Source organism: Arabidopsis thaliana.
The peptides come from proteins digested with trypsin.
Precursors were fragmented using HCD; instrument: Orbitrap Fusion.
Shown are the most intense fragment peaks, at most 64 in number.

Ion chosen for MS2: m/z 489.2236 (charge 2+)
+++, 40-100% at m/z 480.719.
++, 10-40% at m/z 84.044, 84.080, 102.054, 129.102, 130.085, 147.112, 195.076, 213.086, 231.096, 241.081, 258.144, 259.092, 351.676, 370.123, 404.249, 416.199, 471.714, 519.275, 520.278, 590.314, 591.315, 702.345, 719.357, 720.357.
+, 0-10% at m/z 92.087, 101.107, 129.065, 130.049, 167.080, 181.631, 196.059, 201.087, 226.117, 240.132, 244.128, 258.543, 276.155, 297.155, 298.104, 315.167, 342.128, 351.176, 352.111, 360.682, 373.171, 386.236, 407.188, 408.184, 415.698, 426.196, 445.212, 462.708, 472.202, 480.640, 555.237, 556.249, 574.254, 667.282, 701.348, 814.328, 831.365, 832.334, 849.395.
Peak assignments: 84.044 imm(E-H2O), 84.080 imm(K-NH3), 101.107 imm(K), 102.054 a1, 129.102 y1-H2O, 130.085 y1-NH3, 147.112 y1, 201.087 int(EA), 231.096 a2, 241.081 b2-H2O, 244.128 int(DK), 258.144 y2-H2O, 259.092 b2, 276.155 y2, 315.167 int(ADK), 351.176 y6-H2O²⁺, 370.123 b3-H2O, 373.171 int(DKE), 386.236 y3-H2O, 404.249 y3, 415.698 y7-H2O²⁺, 519.275 y4, 590.314 y5, 701.348 y6-H2O, 719.357 y6, 831.365 y7-NH3
Proposed sequence: EEEADKEK
Est. probability: 99%
Other candidates: none found
Mods: none
Molecular formula: C39H64N10O19
Monoisotopic mass: 976.4349 Da
Share of listed intensity explained: 47%
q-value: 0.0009